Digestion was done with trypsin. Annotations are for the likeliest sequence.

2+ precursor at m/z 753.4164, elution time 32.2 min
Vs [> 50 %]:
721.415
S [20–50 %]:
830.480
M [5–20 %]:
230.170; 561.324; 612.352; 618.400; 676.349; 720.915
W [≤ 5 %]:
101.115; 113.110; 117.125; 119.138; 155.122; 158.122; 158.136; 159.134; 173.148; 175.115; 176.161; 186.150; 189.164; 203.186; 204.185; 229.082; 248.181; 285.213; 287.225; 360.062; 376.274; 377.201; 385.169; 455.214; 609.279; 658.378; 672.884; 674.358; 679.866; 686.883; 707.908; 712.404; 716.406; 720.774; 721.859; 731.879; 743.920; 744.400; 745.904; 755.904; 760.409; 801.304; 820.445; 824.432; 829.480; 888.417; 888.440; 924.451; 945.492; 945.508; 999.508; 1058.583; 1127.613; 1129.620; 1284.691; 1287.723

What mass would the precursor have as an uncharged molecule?
That works out to 1504.818 Da: (m/z − 1.00728) × 2.

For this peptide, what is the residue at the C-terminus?
It is lysine (K).

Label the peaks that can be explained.
y1: 376.274
y3: 618.400
y5: 830.480
y6: 945.508
y7: 1058.583
y8: 1129.620
b1: 377.201
b3: 561.324
b4: 676.349
b6: 888.440
y4-NH3: 716.406
b4-CH4SO: 612.352
b6-CH4SO: 824.432
prec-CH4SO^2: 721.415
prec-H2O^2: 744.400
int. PDEL: 455.214
tag ion: 230.170

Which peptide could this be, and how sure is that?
{"(+229.16)-M(+15.99)ALDPDELK(+229.16)": "99%"}